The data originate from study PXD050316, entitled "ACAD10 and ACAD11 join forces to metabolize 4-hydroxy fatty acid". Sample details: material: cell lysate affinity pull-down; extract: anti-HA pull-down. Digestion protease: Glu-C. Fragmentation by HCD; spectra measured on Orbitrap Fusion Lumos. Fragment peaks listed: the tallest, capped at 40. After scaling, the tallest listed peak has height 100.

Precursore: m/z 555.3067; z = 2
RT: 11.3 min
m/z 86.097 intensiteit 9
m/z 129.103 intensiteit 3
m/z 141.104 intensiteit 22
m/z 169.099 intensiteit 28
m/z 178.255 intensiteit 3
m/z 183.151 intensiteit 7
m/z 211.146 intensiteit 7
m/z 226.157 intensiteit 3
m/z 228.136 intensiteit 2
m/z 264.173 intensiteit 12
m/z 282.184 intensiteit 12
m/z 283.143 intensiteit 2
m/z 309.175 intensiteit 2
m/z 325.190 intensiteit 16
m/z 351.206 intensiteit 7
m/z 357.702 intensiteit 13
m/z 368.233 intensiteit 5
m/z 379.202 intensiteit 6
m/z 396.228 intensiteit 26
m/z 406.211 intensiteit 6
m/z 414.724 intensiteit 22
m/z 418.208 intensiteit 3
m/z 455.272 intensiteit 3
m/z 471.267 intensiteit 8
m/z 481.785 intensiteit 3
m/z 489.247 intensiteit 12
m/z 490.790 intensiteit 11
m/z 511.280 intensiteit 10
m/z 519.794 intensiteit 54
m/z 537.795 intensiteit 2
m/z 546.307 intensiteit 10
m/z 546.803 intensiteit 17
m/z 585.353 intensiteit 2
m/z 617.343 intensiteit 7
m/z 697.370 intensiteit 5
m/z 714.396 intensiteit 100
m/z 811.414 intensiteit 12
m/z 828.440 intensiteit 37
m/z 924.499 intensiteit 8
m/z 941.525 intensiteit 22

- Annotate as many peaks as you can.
  y3 +NRE at 418.208 | y4 +A at 489.247 | y5 +K at 617.343 | y5²⁺ at 309.175 | y6 +P at 714.396 | y6²⁺ at 357.702 | y7 +N at 828.440 | y7²⁺ at 414.724 | y8 +L at 941.525 | y8²⁺ at 471.267 | y9²⁺ +P at 519.794 | b2 +AP at 169.099 | b3 +L at 282.184 | b4 +N at 396.228 | b9²⁺ at 481.785 | y6-NH3 at 697.370 | y7-NH3 at 811.414 | y7-NH3²⁺ at 406.211 | y8-NH3 at 924.499 | y9-NH3²⁺ at 511.280 | b3-H2O at 264.173 | b4-NH3 at 379.202 | a2 at 141.104 | a4 at 368.233 | parent-H2O²⁺ at 546.307 | parent-NH3²⁺ at 546.803 | PL-CO internal at 183.151 | PL internal at 211.146 | PK internal at 226.157 | LN internal at 228.136 | PLN internal at 325.190 | immonium L/I at 86.097

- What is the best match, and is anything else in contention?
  {"APLNPKANRE": "99%"}